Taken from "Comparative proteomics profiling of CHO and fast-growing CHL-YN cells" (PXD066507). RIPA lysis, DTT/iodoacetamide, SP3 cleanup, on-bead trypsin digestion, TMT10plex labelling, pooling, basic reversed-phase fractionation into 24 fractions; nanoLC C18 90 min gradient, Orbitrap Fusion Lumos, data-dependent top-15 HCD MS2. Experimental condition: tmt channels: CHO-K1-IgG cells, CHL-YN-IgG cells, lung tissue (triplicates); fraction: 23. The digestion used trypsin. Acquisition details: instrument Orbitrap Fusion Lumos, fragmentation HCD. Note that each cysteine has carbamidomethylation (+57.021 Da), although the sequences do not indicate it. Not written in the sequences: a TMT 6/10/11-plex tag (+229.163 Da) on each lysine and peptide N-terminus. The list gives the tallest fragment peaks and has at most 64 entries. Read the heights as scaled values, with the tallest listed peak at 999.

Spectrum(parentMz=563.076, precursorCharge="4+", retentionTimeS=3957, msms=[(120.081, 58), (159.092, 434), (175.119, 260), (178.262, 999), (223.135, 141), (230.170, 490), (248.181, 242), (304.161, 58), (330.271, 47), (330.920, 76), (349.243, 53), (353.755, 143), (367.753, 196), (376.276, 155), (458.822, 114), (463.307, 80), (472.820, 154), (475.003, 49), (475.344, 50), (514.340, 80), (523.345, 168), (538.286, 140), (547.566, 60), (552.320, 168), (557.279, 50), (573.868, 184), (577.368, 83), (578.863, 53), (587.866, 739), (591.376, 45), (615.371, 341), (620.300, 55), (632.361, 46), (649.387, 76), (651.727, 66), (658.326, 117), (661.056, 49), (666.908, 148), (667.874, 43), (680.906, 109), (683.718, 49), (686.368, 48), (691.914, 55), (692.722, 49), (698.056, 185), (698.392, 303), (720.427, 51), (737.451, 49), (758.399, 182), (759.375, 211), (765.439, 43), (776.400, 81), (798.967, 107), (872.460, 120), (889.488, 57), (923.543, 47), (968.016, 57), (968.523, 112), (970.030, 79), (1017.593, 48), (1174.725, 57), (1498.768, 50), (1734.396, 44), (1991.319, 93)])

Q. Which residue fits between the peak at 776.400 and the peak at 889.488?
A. That is a gap of 113.088, so it matches leucine or isoleucine (L/I) (residue mass 113.084).

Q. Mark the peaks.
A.
| m/z | ion |
|---|---|
| 175.119 | y1 +R |
| 223.135 | y3++ +NR |
| 776.400 | y6 +TTE |
| 889.488 | y7 +L |
| 538.286 | y8++ +W |
| 758.399 | y12++ |
| 367.753 | b2++ +FK |
| 472.820 | b4++ +PL |
| 523.345 | b5++ +T |
| 1174.725 | b6 +E |
| 587.866 | b6++ |
| 680.906 | b7++ +W |
| 737.451 | b8++ +L |
| 557.279 | y4-NH3 |
| 658.326 | y5-NH3 |
| 759.375 | y6-NH3 |
| 872.460 | y7-NH3 |
| 1498.768 | y12-NH3 |
| 514.340 | b5-H2O++ |
| 578.863 | b6-H2O++ |
| 349.243 | a1 |
| 120.081 | F immonium |
| 159.092 | W immonium |
| 230.170 | intact tag |

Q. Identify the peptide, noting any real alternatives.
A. FKPLTEWLTTENRR [almost certain]

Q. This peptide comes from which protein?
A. Angiotensin-converting enzyme (A0A8C2LUZ9), residues 1207 to 1220; the same sequence is also encoded elsewhere (other genes: 3).

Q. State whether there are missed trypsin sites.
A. It contains 1, located after R13.

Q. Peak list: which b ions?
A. b2, b4, b5, b6, b7 and b8.